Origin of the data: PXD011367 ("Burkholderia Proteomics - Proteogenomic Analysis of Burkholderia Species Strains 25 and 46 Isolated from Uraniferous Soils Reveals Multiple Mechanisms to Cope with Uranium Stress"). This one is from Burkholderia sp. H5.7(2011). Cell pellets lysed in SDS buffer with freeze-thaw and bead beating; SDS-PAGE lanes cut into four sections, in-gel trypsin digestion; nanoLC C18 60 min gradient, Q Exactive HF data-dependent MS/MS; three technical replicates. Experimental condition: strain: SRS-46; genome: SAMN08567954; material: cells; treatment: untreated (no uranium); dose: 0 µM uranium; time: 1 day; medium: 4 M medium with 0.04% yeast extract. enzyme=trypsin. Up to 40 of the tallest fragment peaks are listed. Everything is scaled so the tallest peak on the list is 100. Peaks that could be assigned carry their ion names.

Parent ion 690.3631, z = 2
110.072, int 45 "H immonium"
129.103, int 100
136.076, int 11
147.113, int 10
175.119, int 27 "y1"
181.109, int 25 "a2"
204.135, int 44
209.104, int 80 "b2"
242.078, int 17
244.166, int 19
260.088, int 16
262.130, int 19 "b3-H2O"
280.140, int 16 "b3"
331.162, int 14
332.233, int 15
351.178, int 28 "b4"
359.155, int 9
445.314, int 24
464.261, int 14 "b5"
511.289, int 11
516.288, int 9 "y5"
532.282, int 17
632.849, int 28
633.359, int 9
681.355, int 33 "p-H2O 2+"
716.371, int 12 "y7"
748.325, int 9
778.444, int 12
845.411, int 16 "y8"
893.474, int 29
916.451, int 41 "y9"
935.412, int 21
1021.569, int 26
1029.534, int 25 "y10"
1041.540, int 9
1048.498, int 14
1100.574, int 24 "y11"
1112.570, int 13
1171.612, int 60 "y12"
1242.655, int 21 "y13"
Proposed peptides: {"HAAAIAEAEAAAQR": "confident"}
Mods: none
Molecular formula: C57H94N20O20
Calculated monoisotopic mass: 1378.6953 Da
Mass error: +11.8 ppm
Explained intensity: 51%
Cleavages seen: 9 of 13
Observed mass: 1378.712 Da
Probable second peptide in the scan: DSGVKDFADLKGK, 2+, precursor 690.36. Ions: y1 147.113, y2 204.135, b3 260.088, y3 332.233, b4 359.155, y4 445.314, y7 778.444, y8 893.474, b9 935.412, y9 1021.569, b10 1048.498